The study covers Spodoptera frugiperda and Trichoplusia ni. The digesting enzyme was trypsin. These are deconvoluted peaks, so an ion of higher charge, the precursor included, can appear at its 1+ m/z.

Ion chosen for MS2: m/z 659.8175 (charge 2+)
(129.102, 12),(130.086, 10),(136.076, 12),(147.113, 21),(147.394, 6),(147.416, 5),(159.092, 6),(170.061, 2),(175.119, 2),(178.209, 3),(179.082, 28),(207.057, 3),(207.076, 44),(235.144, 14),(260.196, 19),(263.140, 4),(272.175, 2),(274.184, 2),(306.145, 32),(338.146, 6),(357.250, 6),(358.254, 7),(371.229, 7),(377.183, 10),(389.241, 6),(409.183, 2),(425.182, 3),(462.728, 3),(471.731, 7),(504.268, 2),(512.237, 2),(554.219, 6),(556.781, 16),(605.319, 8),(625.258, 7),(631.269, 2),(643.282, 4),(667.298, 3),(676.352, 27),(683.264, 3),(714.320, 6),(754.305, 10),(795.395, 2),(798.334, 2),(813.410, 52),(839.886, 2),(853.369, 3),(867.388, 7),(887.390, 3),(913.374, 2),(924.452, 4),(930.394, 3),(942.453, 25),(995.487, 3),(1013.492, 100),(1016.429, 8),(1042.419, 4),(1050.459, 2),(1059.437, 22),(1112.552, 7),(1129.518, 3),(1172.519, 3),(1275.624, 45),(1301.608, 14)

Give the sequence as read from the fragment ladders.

In neutral form, the 2+ precursor at m/z 659.8175 has a mass of 1317.620 Da.

The y ions, taken from the C-terminus, build up from water plus a proton (19.018):
y1 147.113: +128.095 = K
y2 260.196: +113.083 = L/I
y3 389.241: +129.045 = E
y4 504.268: +115.027 = D
y5 605.319: +101.051 = T
y6 676.352: +71.033 = A
y7 813.410: +137.058 = H
y8 942.453: +129.043 = E
y9 1013.492: +71.039 = A
y10 1112.552: +99.060 = V
Spacing between the final y ion and MH+: 206.08 = Y with the terminal +43.01

Start at 1.007 (a proton) and follow the b series from the N-terminus:
b1 207.076: +206.069 = Y with the terminal +43.01
b2 306.145: +99.069 = V
b3 377.183: +71.038 = A
b5 643.282: +266.099 = a gap that could be E + H
b6 714.320: +71.038 = A
b8 930.394: +216.074 = a gap that could be D + T, or E + S
b9 1059.437: +129.043 = E
b10 1172.519: +113.082 = L/I
The last b ion falls 128.10 short of MH+ minus water, which corresponds to K

With a calculated mass of 1317.620 Da, [Carbamyl]-YVAEHATDELK is the matched peptide. The mass differences alone cannot distinguish L from I.

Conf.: 0.85
Annotation: {"y1": 147.113, "y2": 260.196, "y3": 389.241, "y4": 504.268, "y5": 605.319, "y6": 676.352, "y7": 813.410, "y8": 942.453, "y8^2": 471.731, "y9": 1013.492, "y10": 1112.552, "y10^2": 556.781, "b1": 207.076, "b2": 306.145, "b3": 377.183, "b5": 643.282, "b6": 714.320, "b8": 930.394, "b9": 1059.437, "b10": 1172.519, "y1-18": 129.102, "y1-17": 130.086, "y3-18": 371.229, "y7-18": 795.395, "y8-18": 924.452, "y8-18^2": 462.728, "y9-18": 995.487, "a1": 179.082, "internal AEH": 338.146, "internal AEHA": 409.183, "imm(Y)": 136.076}